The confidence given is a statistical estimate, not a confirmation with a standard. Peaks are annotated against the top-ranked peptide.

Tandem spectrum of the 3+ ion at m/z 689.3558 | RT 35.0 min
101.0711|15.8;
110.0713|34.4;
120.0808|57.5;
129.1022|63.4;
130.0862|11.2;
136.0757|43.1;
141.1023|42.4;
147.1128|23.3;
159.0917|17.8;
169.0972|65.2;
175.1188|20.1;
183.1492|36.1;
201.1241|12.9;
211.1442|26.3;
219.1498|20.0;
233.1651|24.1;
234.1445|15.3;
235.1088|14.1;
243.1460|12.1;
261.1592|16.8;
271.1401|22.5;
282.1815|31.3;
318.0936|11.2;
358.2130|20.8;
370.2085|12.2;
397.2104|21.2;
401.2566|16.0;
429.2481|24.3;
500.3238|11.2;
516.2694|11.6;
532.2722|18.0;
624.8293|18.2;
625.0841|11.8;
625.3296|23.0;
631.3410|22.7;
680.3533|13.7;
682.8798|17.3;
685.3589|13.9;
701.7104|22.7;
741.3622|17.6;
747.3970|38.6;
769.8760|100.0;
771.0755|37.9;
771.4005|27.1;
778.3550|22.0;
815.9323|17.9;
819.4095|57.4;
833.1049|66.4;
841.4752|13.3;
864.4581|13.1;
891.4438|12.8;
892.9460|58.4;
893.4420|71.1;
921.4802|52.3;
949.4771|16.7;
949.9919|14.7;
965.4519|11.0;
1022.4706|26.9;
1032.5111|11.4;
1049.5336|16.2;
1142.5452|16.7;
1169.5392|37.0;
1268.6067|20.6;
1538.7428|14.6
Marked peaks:
- 147.1128: y1
- 234.1445: y2
- 397.2104: y3
- 965.4519: y8
- 1022.4706: y9
- 1169.5392: y10
- 1268.6067: y11
- 741.3622: y14^2
- 1538.7428: y15
- 769.8760: y15^2
- 819.4095: y16^2
- 892.9460: y17^2
- 949.4771: y18^2
- 169.0972: b2
- 282.1815: b3
- 429.2481: b4
- 129.1022: y1-H2O
- 130.0862: y1-NH3
- 141.1023: a2
- 401.2566: a4
- 183.1492: int(PI-CO)
- 211.1442: int(PI)
- 233.1651: int(IF-CO)
- 261.1592: int(IF)
- 271.1401: int(VGGG)
- 358.2130: int(PIF)
- 120.0808: imm F
- 136.0757: imm Y
- 893.4420: y17^2+i
Candidate: APIFVGGGVVFGPRPCDYSK
Posterior probability: 99%
Mods: none
Elemental formula: C96H144N24O25S
Calculated monoisotopic mass: 2065.0455 Da
Error: +0.0 ppm
Explained intensity: 58%
Protein match: Large ribosomal subunit protein uL4 (rplD, B2UMT9)
Protein positions: 75-94
Neutral mass: 2065.046 Da

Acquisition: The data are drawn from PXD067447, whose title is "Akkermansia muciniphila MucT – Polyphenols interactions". Organism(s): Akkermansia muciniphila ATCC BAA-835. Sample conditions: strain: MucT (ATCC BAA-835); material: cells; medium: basal medium; treatment: vehicle control; time: 12 h. enzyme=trypsin. Instrument: Orbitrap Exploris 480; fragmentation: HCD.